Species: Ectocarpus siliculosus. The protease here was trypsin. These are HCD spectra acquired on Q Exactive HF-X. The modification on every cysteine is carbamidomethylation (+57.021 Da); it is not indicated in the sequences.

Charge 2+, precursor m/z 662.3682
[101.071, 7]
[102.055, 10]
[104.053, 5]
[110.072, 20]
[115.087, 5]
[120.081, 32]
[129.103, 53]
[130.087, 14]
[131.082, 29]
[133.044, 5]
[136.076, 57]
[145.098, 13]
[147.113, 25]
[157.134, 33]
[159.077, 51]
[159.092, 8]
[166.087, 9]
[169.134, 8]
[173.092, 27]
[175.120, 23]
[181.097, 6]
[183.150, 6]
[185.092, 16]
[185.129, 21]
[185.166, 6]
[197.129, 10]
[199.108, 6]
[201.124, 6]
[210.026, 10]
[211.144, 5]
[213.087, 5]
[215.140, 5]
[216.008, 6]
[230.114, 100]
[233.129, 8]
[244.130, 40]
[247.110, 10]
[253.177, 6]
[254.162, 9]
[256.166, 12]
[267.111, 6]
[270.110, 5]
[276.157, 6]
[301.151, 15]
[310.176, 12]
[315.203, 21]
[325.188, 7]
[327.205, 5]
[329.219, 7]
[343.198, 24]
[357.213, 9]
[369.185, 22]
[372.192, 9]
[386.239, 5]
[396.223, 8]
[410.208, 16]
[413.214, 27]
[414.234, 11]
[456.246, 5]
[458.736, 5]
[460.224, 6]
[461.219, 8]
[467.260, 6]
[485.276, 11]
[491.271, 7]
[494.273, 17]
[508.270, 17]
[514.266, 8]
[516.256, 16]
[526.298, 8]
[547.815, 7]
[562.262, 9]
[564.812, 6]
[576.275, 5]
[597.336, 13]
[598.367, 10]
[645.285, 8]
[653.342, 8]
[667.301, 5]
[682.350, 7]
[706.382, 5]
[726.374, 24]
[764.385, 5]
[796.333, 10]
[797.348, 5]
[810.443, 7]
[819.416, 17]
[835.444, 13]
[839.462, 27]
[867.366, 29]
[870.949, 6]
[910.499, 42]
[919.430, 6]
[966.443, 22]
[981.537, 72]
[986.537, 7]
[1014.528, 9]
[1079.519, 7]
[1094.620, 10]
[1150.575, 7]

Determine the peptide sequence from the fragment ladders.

Precursor neutral mass is 1322.722 Da (m/z 662.3682, charge state 2+).

Reading the y ions from the C-terminus, with water plus a proton (19.018) as the start:
y1 147.113: +128.095 = K
y2 276.157: +129.044 = E
y3 413.214: +137.057 = H
y4 526.298: +113.084 = L/I
y5 597.336: +71.038 = A
y6 726.374: +129.038 = E
y7 839.462: +113.088 = L/I
y8 910.499: +71.037 = A
y9 981.537: +71.038 = A
y10 1094.620: +113.083 = L/I
The gap from the last y ion to the whole peptide (MH+) is 229.11, which corresponds to a gap that fits Q + T (order open)

b ladder as read from the N-terminus, with a proton (1.007) as the base:
b2 159.077: +158.070 = a gap that fits A + S, or G + T (order open)
b3 230.114: +71.037 = A
b4 343.198: +113.084 = L/I
b5 414.234: +71.036 = A
b6 485.276: +71.042 = A

So far the sequence reads <gap 158.070>ALAALEALHEK, with masses in place of the unread parts. L stands for leucine or isoleucine, which have the same mass.

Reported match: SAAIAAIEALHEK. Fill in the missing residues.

158.070: SA, 158.069 by calculation
Calculated mass 1322.719 Da; observed 1322.722 Da.

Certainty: 99%
Assigned peaks: imm E = 102.055, imm H = 110.072, y1-H2O = 129.103, y1-NH3 = 130.087, a2 = 131.082, y1 = 147.113, b2 = 159.077, b3 = 230.114, int. AAI = 256.166, y2 = 276.157, a4 = 315.203, b4-H2O = 325.188, int. AAIA = 327.205, b4 = 343.198, a5 = 386.239, b5-H2O = 396.223, y3 = 413.214, b5 = 414.234, b6-H2O = 467.260, b6 = 485.276, y9^2+ = 491.271, y4 = 526.298, y10^2+ = 547.815, y5 = 597.336, y6 = 726.374, y7 = 839.462, y8 = 910.499, y9 = 981.537, y10 = 1094.620